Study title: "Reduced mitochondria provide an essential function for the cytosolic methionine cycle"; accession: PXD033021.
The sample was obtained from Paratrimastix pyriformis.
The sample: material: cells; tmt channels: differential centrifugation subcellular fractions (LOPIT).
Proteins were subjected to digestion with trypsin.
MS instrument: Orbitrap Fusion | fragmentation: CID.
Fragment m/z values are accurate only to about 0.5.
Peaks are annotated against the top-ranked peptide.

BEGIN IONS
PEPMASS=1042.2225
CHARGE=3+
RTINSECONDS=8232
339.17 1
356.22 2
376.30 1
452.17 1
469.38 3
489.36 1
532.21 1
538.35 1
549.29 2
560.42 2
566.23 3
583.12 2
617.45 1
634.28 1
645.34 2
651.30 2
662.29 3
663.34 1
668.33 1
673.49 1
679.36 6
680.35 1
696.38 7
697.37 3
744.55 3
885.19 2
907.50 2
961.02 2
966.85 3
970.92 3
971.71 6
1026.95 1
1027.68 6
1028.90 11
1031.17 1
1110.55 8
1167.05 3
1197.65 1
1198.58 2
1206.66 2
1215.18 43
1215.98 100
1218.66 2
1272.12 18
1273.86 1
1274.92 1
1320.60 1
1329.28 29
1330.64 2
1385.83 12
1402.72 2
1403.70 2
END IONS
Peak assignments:
mz,ion
560.42,y3 +ALK[TMT6plex]
744.55,y5 +AI
1027.68,y8 +PAD
970.92,y17^2
1028.90,y18^2 +D
1110.55,y19^2 +Y
1215.18,y21^2 +PL
1272.12,y22^2 +L
966.85,y25^3 +QLN
356.22,b3 +LNQ
469.38,b4 +L
696.38,b6 +NL
566.23,b5-NH3
679.36,b6-NH3
680.35,b6-NH3 iso1
697.37,b6 iso1
Shortlist:
1. LNQLNLPLYDGDYEAAHGLPADAIALK[TMT6plex]	0.99
Mods: a TMT 6/10/11-plex tag on K27
Molecular formula: C139[13C]4H223N34[15N]O43
Monoisotopic mass: 3123.6444 Da
Backbone bonds with an ion: 11 of 26
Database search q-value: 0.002
Protein's organism: Paratrimastix pyriformis
Neutral mass: 3123.646 Da